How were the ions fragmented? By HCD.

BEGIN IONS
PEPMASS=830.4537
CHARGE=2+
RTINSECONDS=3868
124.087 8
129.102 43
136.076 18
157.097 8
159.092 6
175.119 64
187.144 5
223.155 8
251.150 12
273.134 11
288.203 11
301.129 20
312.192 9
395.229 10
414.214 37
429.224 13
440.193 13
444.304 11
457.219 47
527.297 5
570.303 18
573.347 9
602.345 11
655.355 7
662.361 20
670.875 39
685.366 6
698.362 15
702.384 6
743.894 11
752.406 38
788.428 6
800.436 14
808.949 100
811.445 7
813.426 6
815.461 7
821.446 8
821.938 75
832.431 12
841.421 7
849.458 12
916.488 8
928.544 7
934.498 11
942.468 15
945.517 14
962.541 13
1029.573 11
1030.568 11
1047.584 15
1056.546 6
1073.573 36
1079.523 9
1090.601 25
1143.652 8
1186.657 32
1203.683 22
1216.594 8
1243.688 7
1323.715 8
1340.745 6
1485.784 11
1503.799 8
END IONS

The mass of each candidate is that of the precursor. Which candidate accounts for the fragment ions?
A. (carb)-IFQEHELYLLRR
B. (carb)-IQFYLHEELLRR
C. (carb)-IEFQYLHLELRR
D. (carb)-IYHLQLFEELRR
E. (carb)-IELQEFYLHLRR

Best fit: D
Count of matched b and y ions: 7 for A, 8 for B, 8 for C, 20 for D and 8 for E.

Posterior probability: 99%
Marked peaks:
175.119	y1+
444.304	y3+
573.347	y4+
702.384	y5+
849.458	y6+
962.541	y7+
1090.601	y8+
1203.683	y9+
602.345	y9++
1340.745	y10+
670.875	y10++
1503.799	y11+
752.406	y11++
157.097	b1+
457.219	b3+
570.303	b4+
698.362	b5+
811.445	b6+
1216.594	b9+
1485.784	b11+
685.366	y5-NH3+
832.431	y6-NH3+
945.517	y7-NH3+
1073.573	y8-NH3+
1186.657	y9-NH3+
1323.715	y10-NH3+
662.361	y10-NH3++
743.894	y11-NH3++
129.102	a1+
429.224	a3+
821.446	p-H2O++
821.938	p-NH3++
223.155	int. HL-CO
251.150	int. HL
273.134	int. YH-CO
301.129	int. YH
414.214	int. YHL
136.076	immonium Y